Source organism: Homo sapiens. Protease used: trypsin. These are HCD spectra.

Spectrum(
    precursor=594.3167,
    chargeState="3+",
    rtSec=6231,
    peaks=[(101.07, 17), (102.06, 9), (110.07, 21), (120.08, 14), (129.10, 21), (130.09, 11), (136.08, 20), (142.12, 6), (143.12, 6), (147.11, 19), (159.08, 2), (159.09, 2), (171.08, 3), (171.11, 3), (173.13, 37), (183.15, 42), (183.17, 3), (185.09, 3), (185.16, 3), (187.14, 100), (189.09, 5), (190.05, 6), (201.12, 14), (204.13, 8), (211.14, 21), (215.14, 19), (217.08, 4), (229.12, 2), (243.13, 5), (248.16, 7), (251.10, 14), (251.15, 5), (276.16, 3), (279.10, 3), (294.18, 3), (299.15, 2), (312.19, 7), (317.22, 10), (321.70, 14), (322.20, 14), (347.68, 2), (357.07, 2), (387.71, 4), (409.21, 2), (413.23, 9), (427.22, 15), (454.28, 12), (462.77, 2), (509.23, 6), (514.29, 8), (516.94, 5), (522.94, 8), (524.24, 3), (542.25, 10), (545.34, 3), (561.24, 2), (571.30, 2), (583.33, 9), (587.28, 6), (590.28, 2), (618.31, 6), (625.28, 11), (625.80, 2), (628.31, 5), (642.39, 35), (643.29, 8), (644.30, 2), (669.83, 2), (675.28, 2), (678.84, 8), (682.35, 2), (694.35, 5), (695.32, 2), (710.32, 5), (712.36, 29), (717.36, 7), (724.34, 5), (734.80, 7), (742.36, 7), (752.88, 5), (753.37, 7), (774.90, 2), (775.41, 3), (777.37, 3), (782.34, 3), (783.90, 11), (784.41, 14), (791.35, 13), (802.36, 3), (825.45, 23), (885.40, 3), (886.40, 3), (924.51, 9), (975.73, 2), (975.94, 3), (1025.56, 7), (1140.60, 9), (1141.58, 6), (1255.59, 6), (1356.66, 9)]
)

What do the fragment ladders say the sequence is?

Precursor at m/z 594.3167 and 3+, hence neutral mass 1779.928 Da.

y ladder, read from the C-terminal end, beginning with water plus a proton (19.018):
y1 147.11: +128.09 = K
y2 204.13: +57.02 = G
y3 317.22: +113.09 = L/I
y4 454.28: +137.06 = H
y5 583.33: +129.05 = E
y6 712.36: +129.03 = E
y7 825.45: +113.09 = L/I
y8 924.51: +99.06 = V
y9 1025.56: +101.05 = T
y10 1140.60: +115.04 = possibly D
y12 1356.66: +216.06 = a mass that would fit D + T, or E + S
The whole peptide (MH+) lies 424.28 above the last y ion, matching a stretch of undetermined residues

Starting from a proton (1.007), the b series reads from the N-terminus:
b2 215.14: +214.13 = a mass that would fit L/I + T
b3 312.19: +97.05 = P

Given the precursor mass, the b ion at 312.19 and the y ion at 1356.66 break bonds that are 113.09 apart: L/I

Combined: [214.13 Da]PL[216.06 Da][115.04 Da]TVLEEHLGK. These steps give only the mass of each gap. Leu and Ile weigh the same, so both are written L.

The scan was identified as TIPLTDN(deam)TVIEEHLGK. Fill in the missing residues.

214.13 = TI (calculated 214.132)
216.06 = TD (calculated 216.075)
115.04 = N(deam) (calculated 115.027)
Peptide mass: 1779.925 Da (calculated).

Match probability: 0.99
Assignments:
ion	m/z
a2	187.14
int IP-CO	183.15
int TV-CO	173.13
y6	712.36
y7	825.45
immonium H	110.07
int IP	211.14
y1-H2O	129.10
b2	215.14
y1	147.11
int PLTD	427.22
y14^2+ iso1	784.41
int TV	201.12
y4	454.28
y14^2+	783.90
y1-NH3	130.09
int PLTDN(deam)	542.25
y3	317.22
y12	1356.66
y5	583.33
immonium E	102.06
y7^2+	413.23
y10	1140.60
y8	924.51
int PLTDN(deam)T	643.29
y2	204.13
y12^2+	678.84
y14^3+	522.94
b3	312.19
y9	1025.56
y11	1255.59
int LG-CO	143.12
int IEEH	509.23
b13-NH3^2+	724.34
int HL	251.15
y6-H2O	694.35
int IE	243.13
int TD-CO	189.09
y11^2+	628.31
int TD	217.08
int LG	171.11
b3-H2O	294.18
y14-NH3^2+	775.41
y8^2+	462.77
y6-H2O^2+	347.68
y14-H2O^2+	774.90
y12-H2O^2+	669.83